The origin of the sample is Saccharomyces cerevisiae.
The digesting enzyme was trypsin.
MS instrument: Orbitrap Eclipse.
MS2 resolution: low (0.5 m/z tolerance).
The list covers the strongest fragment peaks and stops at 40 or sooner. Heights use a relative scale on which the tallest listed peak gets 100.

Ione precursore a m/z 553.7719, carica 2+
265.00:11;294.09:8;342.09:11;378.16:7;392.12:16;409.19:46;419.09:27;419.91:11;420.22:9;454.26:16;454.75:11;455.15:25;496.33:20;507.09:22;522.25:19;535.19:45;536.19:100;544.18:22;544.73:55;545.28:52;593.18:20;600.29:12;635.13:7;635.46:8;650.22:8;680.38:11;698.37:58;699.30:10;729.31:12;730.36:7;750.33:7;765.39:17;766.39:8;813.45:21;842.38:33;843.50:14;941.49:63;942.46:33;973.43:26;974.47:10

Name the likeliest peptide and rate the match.
ELVGDALDQF
Assignment confidence: 0.99

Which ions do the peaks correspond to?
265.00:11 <none>;294.09:8 <y2>;342.09:11 <b3>;378.16:7 <none>;392.12:16 <y3-NH3>;409.19:46 <y3>;419.09:27 <none>;419.91:11 <none>;420.22:9 <none>;454.26:16 <none>;454.75:11 <none>;455.15:25 <none>;496.33:20 <b5-H2O>;507.09:22 <none>;522.25:19 <y4>;535.19:45 <none>;536.19:100 <none>;544.18:22 <none>;544.73:55 <precursor-H2O++>;545.28:52 <none>;593.18:20 <y5>;600.29:12 <none>;635.13:7 <none>;635.46:8 <none>;650.22:8 <none>;680.38:11 <b7-H2O>;698.37:58 <b7>;699.30:10 <b7 13C>;729.31:12 <none>;730.36:7 <none>;750.33:7 <none>;765.39:17 <y7>;766.39:8 <y7 13C>;813.45:21 <b8>;842.38:33 <none>;843.50:14 <none>;941.49:63 <b9>;942.46:33 <b9 13C>;973.43:26 <none>;974.47:10 <none>

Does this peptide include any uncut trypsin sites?
Zero missed sites.

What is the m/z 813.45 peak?
m/z 813.45 is labelled b8, which refers to the first 8 residues (ELVGDALD), charge 1+.

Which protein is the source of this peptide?
RNA-binding protein SRO9 (SRO9, P25567), residues 384 to 393.

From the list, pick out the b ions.
b3, b7, b8 and b9.